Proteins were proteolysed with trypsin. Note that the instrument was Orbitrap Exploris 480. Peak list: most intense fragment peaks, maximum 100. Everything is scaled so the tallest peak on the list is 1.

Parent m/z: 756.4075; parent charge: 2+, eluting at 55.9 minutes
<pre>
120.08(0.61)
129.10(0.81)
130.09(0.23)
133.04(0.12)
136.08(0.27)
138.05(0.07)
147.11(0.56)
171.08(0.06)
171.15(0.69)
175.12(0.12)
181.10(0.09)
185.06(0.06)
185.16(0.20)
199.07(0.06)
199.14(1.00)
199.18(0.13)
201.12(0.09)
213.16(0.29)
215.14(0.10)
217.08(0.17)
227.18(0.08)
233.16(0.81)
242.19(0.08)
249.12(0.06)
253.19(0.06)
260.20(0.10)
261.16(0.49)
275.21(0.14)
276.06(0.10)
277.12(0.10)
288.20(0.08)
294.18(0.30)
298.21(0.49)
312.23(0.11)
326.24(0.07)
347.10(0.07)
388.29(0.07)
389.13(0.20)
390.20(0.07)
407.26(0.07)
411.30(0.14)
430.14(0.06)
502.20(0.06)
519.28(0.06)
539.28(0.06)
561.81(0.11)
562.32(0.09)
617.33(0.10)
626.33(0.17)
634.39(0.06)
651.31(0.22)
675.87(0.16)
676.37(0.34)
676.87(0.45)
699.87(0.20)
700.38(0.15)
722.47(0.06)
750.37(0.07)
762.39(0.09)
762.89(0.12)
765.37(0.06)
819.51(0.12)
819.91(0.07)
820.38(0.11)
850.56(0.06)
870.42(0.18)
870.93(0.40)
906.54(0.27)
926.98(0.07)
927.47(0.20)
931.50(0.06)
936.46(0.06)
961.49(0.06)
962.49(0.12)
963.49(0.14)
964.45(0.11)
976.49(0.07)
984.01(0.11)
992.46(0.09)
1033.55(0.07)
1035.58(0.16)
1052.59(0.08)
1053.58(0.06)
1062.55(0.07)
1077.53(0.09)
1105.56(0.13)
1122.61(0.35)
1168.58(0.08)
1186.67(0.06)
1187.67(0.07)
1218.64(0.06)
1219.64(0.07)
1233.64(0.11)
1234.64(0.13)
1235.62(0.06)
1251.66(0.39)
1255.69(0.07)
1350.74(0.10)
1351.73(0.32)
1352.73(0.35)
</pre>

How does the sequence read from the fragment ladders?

The neutral mass calculated from the precursor m/z 756.4075 and charge 2+ is 1510.800 Da.

y ladder as read from the C-terminus, with water plus a proton (19.018) as the base:
y1 147.11: +128.09 = K
y2 294.18: +147.07 = F
y3 407.26: +113.08 = L/I
y5 634.39: +227.13 = possibly A + R, or L/I + N, or Q + V (order not shown)
y7 819.51: +185.12 = possibly G + K (order not shown)
y8 906.54: +87.03 = S
y9 1035.58: +129.04 = E
y10 1122.61: +87.03 = S
y11 1251.66: +129.05 = possibly E
Intact peptide (MH+) less the final y ion: 260.15 = possibly F + L/I (order not shown)

b ladder as read from the N-terminus, with a proton (1.007) as the base:
b2 261.16: +260.15 = possibly F + L/I (order not shown)
b3 390.20: +129.04 = possibly E
b? 992.46: +602.26 = an unresolved gap
b? 1105.56: +113.10 = L/I
b? 1218.64: +113.08 = L/I
Delta mass, final b ion to full peptide (MH+ minus water): 275.16 = possibly F + K (order not shown)

The complement of y 634.39 lies 114.03 from b 992.46: N

What the steps support is <260.15><129.04>SES<185.12>NLLFK; they leave the rest open. L = Leu or Ile.

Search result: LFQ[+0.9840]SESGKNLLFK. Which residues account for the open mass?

260.15: LF, 260.152 by calculation
129.04: Q[+0.9840], 129.043 by calculation
185.12: GK, 185.116 by calculation
The whole peptide comes to 1510.803 Da, against 1510.800 measured.

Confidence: 99%
Labelled peaks: y1 at 147.11 | y2 at 294.18 | y3 at 407.26 | y5 at 634.39 | y7 at 819.51 | y8 at 906.54 | y9 at 1035.58 | y10 at 1122.61 | y10²⁺ at 561.81 | y11 at 1251.66 | y11²⁺ at 626.33 | y12²⁺ at 699.87 | b2 at 261.16 | b3 at 390.20 | b9 at 992.46 | b10 at 1105.56 | b11 at 1218.64 | y1-H2O at 129.10 | y1-NH3 at 130.09 | y11-H2O at 1233.64 | y11-NH3 at 1234.64 | y11-H2O²⁺ at 617.33 | a2 at 233.16 | imm F at 120.08 | b11+i at 1219.64